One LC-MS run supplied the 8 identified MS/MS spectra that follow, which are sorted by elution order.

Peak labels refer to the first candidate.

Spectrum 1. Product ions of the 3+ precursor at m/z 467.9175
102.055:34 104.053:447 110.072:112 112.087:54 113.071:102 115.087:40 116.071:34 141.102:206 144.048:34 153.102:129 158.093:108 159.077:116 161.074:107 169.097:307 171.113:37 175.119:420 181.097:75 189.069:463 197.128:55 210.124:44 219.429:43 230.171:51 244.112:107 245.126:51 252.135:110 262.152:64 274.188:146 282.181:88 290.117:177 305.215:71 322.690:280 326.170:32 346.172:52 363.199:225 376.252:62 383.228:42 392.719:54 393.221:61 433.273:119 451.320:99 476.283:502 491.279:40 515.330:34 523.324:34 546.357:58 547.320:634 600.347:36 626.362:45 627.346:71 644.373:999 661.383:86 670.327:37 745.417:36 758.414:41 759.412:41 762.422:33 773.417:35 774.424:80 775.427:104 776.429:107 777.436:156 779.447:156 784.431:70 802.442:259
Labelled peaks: 175.12: y1 +R, 274.19: y2 +V, 670.33: y6, 376.25: b1 +(tmtpro)-A, 433.27: b2 +G, 546.36: b3 +L, 661.38: b4 +D, 158.09: y1-NH3, 110.07: H immonium, 112.09: R-NH3 immonium, 305.22: cleaved tag
Likeliest peptide: (tmtpro)-AGLDASGHDVR, 0.90

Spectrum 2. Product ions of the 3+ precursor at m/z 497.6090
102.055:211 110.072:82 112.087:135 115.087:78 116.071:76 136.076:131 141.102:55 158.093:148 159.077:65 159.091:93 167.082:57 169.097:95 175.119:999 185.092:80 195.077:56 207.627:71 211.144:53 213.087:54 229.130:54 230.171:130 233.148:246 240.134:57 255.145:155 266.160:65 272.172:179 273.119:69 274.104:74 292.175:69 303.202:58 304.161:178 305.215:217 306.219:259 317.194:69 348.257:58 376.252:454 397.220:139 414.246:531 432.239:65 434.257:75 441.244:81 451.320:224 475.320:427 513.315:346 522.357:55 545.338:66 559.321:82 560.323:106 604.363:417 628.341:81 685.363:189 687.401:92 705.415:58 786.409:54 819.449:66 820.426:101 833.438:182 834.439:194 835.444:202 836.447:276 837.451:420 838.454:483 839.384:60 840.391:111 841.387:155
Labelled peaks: 175.12: y1 +R, 317.19: y3 +AA, 414.25: y4 +P, 207.63: y4^2, 513.32: y5 +V, 628.34: y6 +D, 685.36: y7 +G, 786.41: y8 +T, 376.25: b1 +(tmtpro)-A, 475.32: b2 +V, 604.36: b3 +E, 705.42: b4 +T, 158.09: y1-NH3, 229.13: y2-NH3, 397.22: y4-NH3, 687.40: b4-H2O, 348.26: a1, 141.10: internal-PA-CO, 159.08: internal-TG, 169.10: internal-PA, 240.13: internal-PAA, 274.10: internal-TGD, 102.06: E immonium, 112.09: R-NH3 immonium, 305.22: cleaved tag
Likeliest peptide: (tmtpro)-AVETTGDVPAAR, 0.99

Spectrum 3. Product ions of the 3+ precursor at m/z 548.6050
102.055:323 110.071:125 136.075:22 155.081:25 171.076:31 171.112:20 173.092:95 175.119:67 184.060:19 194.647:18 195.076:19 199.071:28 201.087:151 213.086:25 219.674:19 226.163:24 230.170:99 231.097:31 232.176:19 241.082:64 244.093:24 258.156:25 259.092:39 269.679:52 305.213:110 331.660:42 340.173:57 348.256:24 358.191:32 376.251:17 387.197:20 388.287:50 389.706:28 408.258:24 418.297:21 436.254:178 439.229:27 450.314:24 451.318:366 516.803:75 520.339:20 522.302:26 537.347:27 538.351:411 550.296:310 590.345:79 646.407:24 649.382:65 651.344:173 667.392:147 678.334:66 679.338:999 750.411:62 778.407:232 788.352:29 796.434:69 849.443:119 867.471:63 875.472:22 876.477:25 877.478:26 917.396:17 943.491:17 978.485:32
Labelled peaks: 175.12: y1 +R, 439.23: y3 +YT, 788.35: y6 +FSD, 917.40: y7 +E, 376.25: b1 +(tmtpro)-A, 590.35: b3 +VD, 258.16: y2-H2O, 348.26: a1, 102.06: E immonium, 110.07: H immonium, 136.08: Y immonium, 305.21: cleaved tag
Likeliest peptide: (tmtpro)-AVDHEFSDYTR, 0.90
Apparently also in the isolation window: (tmtpro)-MNEVAEESK(tmtpro)/3 at m/z 548.96, with 451.32: y1, 538.35: y2, 550.30: b2, 667.39: y3, 679.34: b3, 778.41: b4, 796.43: y4, 849.44: b5, 867.47: y5, 978.49: b6

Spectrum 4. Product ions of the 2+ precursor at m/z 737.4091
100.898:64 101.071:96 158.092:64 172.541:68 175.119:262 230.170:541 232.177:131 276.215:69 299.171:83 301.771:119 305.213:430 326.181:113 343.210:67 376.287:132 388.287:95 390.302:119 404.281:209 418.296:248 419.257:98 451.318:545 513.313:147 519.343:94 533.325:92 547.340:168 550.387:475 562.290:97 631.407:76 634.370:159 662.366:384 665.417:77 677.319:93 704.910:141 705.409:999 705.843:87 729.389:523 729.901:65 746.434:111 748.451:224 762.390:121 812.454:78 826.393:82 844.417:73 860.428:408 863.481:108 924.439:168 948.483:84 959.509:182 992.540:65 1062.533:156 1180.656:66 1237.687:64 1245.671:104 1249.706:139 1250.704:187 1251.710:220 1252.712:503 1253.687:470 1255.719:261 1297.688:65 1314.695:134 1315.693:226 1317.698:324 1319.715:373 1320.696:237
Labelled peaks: 451.32: y1 +K(tmtpro), 550.39: y2 +V, 665.42: y3 +D, 812.45: y4 +M(ox), 418.30: b1 +(tmtpro)-L, 547.34: b2 +E, 662.37: b3 +D, 924.44: b5 +M(ox)D, 748.45: y4-CH4SO, 863.48: y5-CH4SO, 860.43: b5-CH4SO, 390.30: a1, 519.34: a2, 634.37: a3, 705.41: precursor-CH4SO^2, 305.21: cleaved tag
Likeliest peptide: (tmtpro)-LEDM(ox)DVK(tmtpro), 0.99
Apparently also in the isolation window: (tmtpro)-NLVDSEAVPAR/2 at m/z 737.91, with 175.12: y1, 343.21: y3, 513.31: y5, 631.41: b3, 729.39: y7, 746.43: b4, 844.42: y8

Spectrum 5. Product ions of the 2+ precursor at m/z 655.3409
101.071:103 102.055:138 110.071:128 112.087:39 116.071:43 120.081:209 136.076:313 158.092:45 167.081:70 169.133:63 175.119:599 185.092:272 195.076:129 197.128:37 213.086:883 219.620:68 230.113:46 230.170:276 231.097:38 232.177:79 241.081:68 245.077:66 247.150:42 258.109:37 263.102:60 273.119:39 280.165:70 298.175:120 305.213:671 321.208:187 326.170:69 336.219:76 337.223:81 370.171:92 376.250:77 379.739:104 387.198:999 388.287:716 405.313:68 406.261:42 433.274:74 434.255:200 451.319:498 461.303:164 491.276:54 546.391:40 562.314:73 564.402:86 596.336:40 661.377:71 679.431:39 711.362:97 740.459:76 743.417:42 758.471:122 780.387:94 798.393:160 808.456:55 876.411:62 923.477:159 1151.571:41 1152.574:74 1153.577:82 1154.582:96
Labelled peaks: 175.12: y1 +R, 387.20: y3 +PD, 876.41: y8, 434.26: b1 +(tmtpro)-E, 491.28: b2 +G, 661.38: b4 +LG, 808.46: b5 +F, 923.48: b6 +D, 158.09: y1-NH3, 273.12: y2-NH3, 370.17: y3-NH3, 406.26: a1, 102.06: E immonium, 112.09: R-NH3 immonium, 120.08: F immonium, 305.21: cleaved tag
Likeliest peptide: (tmtpro)-EGLGFDPDR, 0.99

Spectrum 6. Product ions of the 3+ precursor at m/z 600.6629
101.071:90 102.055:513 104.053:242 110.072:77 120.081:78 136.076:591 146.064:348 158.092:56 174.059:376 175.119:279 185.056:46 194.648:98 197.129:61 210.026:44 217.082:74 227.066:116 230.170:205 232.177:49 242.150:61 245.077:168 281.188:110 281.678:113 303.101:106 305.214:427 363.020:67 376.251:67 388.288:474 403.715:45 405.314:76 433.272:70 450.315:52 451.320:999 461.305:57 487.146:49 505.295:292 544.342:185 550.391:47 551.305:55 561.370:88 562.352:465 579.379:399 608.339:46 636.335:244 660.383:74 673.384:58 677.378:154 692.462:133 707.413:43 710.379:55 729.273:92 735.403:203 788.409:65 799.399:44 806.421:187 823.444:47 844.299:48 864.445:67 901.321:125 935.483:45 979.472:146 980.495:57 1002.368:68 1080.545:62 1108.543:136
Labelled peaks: 451.32: y1 +K(tmtpro), 579.38: y2 +Q, 692.46: y3 +L, 174.06: b1 +(ac)-M, 303.10: b2 +E, 735.40: b3 +K(tmtpro), 864.45: b4 +E, 979.47: b5 +D, 561.37: y2-H2O, 562.35: y2-NH3, 281.68: y2-NH3^2, 146.06: a1, 707.41: a3, 677.38: internal-K(tmtpro)ED, 806.42: internal-EK(tmtpro)ED, 101.07: Q immonium, 102.06: E immonium, 104.05: M immonium, 305.21: cleaved tag
Likeliest peptide: (ac)-MEK(tmtpro)EDELQK(tmtpro), 0.99

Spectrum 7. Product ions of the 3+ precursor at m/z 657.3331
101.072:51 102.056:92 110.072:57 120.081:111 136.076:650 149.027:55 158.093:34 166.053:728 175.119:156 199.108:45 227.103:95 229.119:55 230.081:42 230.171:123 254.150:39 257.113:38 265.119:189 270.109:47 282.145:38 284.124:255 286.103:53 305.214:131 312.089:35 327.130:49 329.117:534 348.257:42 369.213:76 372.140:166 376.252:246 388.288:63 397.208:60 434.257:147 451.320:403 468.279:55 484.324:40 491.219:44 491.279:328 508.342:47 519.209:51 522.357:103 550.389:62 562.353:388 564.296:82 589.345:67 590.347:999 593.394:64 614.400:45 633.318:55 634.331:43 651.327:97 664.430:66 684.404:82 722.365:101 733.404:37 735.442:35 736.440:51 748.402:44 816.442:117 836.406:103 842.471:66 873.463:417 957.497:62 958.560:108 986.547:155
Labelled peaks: 175.12: y1 +R, 748.40: y6, 564.30: b3 +(tmtpro)-GSD, 651.33: b4 +S, 722.37: b5 +A, 836.41: b6 +N, 158.09: y1-NH3, 484.32: y4-CH4SO, 684.40: y6-CH4SO, 842.47: y8-CH4SO, 957.50: y9-CH4SO, 633.32: b4-H2O, 102.06: E immonium, 305.21: cleaved tag
Likeliest peptide: (tmtpro)-GSDSANLDSAAEIM(ox)IR, 0.90
Apparently also in the isolation window: (tmtpro)-EGVPEGLYM(ox)/2 at m/z 657.83, with 166.05: y1, 329.12: y2, 491.28: b2, 590.35: b3, 816.44: b5, 873.46: b6, 986.55: b7

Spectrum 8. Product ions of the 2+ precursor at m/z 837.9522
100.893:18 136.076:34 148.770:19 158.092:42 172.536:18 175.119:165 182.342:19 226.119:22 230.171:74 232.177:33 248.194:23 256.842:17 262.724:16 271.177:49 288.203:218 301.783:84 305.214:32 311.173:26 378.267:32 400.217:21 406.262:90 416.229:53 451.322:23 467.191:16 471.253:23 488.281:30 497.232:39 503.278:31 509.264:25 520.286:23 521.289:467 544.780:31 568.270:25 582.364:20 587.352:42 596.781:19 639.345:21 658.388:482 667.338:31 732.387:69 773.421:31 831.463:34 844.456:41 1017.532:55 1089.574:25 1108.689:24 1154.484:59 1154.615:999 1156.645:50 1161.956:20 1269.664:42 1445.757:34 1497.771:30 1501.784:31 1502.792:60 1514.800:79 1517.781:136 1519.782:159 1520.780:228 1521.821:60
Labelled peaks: 175.12: y1 +R, 288.20: y2 +L, 488.28: y4 +AE, 587.35: y5 +V, 658.39: y6 +A, 773.42: y7 +D, 844.46: y8 +A, 1154.62: y11 +PNV, 1269.66: y12 +D, 406.26: b1 +(tmtpro)-T, 521.29: b2 +D, 732.39: b4 +PN, 831.46: b5 +V, 1017.53: b7 +AD, 158.09: y1-NH3, 271.18: y2-NH3, 400.22: y3-NH3, 471.25: y4-NH3, 520.29: y10-H2O^2, 503.28: b2-H2O, 378.27: a1, 311.17: internal-PNV, 497.23: internal-PNVAD, 568.27: internal-PNVADA, 305.21: cleaved tag
Likeliest peptide: (tmtpro)-TDPNVADAVAELR, 0.99

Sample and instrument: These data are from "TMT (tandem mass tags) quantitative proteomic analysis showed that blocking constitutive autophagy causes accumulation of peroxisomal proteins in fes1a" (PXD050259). The analysed material came from Arabidopsis thaliana. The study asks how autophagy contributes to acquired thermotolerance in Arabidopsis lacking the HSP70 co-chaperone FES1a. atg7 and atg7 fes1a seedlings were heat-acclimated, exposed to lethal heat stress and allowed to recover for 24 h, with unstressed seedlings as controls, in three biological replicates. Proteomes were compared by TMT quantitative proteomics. Sample conditions: material: seedlings; medium: MS solid medium. Proteins were subjected to digestion with trypsin. Tandem mass spectra were obtained on Q Exactive HF by means of HCD fragmentation.